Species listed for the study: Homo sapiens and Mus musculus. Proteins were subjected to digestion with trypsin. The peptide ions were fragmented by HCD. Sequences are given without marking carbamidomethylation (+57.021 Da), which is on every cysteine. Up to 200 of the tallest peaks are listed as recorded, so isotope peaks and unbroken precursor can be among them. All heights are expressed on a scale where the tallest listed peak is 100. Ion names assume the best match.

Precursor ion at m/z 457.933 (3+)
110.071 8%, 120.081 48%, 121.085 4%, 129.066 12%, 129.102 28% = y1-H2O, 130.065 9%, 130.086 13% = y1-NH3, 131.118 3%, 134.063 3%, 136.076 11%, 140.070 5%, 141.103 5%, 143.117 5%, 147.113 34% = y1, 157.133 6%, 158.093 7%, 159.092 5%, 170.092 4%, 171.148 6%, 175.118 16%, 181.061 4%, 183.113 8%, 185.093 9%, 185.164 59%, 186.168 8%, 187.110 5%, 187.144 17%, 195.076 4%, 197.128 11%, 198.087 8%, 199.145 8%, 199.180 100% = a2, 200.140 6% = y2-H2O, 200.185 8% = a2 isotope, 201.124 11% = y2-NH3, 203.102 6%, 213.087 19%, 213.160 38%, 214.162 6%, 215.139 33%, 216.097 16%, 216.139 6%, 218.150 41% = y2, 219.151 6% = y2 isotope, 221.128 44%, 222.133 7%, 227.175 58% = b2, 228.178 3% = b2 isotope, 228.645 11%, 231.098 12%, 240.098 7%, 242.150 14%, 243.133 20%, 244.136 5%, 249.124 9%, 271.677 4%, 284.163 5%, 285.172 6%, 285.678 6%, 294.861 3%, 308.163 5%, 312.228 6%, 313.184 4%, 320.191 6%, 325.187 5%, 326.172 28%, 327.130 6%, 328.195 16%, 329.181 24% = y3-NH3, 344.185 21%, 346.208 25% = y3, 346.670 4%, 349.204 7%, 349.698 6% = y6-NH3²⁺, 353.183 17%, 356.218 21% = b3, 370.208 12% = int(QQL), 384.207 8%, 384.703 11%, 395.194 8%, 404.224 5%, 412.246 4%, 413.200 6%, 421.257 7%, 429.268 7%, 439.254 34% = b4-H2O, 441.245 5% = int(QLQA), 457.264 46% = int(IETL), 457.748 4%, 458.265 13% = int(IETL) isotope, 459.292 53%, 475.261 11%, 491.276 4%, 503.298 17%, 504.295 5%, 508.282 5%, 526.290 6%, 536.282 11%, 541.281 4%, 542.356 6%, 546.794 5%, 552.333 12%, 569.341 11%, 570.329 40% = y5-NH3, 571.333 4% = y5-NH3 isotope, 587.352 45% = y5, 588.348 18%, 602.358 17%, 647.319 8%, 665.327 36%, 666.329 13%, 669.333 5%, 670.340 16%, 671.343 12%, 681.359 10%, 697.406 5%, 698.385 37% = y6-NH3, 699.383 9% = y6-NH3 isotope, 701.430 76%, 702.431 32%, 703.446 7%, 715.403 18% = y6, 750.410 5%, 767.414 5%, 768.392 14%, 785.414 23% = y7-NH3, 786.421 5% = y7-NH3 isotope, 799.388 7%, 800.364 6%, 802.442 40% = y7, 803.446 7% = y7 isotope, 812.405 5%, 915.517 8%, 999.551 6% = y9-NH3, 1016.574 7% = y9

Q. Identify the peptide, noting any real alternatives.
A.
1. IIETLSQQLQAK, probability 0.99

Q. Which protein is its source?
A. Prefoldin subunit 2 (Pfdn2, O70591, Mus musculus), residues 100 to 111.

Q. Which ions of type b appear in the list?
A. b2 and b3.

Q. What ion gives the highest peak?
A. mz=199.180; ion=a2; description=the first 2 residues (II), charge 1+, minus CO